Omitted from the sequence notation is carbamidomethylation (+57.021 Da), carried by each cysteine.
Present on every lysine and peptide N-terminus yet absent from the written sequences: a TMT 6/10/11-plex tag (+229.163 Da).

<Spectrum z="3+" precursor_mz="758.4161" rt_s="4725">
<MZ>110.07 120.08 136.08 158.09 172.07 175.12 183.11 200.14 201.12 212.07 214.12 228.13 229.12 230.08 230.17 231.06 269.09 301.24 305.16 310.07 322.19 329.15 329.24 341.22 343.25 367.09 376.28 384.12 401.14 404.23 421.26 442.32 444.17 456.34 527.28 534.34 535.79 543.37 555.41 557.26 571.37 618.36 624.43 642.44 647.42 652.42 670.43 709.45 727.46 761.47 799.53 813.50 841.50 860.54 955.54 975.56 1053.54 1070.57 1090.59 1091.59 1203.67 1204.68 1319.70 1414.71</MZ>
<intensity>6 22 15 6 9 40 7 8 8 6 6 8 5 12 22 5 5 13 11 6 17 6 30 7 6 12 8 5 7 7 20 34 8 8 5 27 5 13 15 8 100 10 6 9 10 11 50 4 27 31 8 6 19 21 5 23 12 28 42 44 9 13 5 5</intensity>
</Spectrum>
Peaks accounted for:
120.08,imm. F
158.09,y1-NH3
172.07,internal GN
175.12,y1
200.14,internal NI-CO
201.12,internal EV-CO
214.12,internal VN
228.13,internal NI
229.12,internal EV
230.08,internal ND
230.17,cleaved tag
231.06,internal DD
301.24,a1
305.16,y2-NH3
322.19,y2
329.15,internal DVN
329.24,b1
341.22,internal NII
401.14,internal GNND
404.23,y3-NH3
421.26,y3
442.32,b2
444.17,internal DDVN
534.34,y4
543.37,a3
571.37,b3
642.44,a4
647.42,y5
652.42,b4-H2O
670.43,b4
709.45,b5-H2O
727.46,b5
761.47,y6
813.50,a6
841.50,b6
860.54,y7
955.54,b7
975.56,y8
1053.54,b8-NH3
1070.57,b8
1090.59,y9
1091.59,y9 13C
1203.67,y10
Possible identities:
1. VIEVGNNDIDDVNIIVFR (confidence 99%)
Mods: only the fixed ones
Formula: C98[13C]4H166N25[15N]O32
Precursor error: -0.1 ppm
Backbone bonds with an ion: 17 of 17
Order not shown by the fragments: none

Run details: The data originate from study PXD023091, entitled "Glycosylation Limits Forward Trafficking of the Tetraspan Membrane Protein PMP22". Source organism: Homo sapiens. The sample: strain: HEK293; material: cell lysate; treatment: anti-myc co-immunoprecipitation (PMP22 bait); extract: anti-myc immunoprecipitate; method: TMT 6-plex, MudPIT LC-MS/MS. Digestion was done with trypsin. Ion dissociation was performed by HCD.